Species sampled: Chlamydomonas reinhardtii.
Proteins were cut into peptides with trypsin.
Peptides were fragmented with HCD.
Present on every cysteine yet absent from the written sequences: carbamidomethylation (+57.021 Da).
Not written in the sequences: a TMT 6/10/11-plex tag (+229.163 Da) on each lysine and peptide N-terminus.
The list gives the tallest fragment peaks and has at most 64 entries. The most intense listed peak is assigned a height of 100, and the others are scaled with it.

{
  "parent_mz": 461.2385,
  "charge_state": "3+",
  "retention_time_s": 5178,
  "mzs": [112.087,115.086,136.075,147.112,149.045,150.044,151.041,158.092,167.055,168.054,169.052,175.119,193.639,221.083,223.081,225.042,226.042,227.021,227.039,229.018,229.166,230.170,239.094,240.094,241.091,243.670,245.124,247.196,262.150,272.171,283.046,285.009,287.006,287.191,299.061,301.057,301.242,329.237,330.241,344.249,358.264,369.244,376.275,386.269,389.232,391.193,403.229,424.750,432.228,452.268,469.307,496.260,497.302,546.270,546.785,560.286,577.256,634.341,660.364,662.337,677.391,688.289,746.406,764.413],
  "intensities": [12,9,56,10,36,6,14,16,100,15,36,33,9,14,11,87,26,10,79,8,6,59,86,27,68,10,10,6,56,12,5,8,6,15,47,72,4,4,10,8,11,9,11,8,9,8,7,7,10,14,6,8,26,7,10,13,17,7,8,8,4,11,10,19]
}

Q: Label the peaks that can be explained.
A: y1 (175.119) | y2 (262.150) | y3 (391.193) | y5 (577.256) | b1 (386.269) | b1^2+ (193.639) | b3 (677.391) | b4^2+ (403.229) | b6^2+ (496.260) | y1-NH3 (158.092) | y2-NH3 (245.124) | y6-NH3 (688.289) | b2-NH3 (497.302) | b3-NH3 (660.364) | imm(R-NH3) (112.087) | imm(Y) (136.075) | whole tag (230.170)

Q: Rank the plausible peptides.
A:
  RQYQDAESR - 0.99

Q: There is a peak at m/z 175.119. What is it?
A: The peak at m/z 175.119 is assigned to y1, which represents the last residue (R), charge 1+.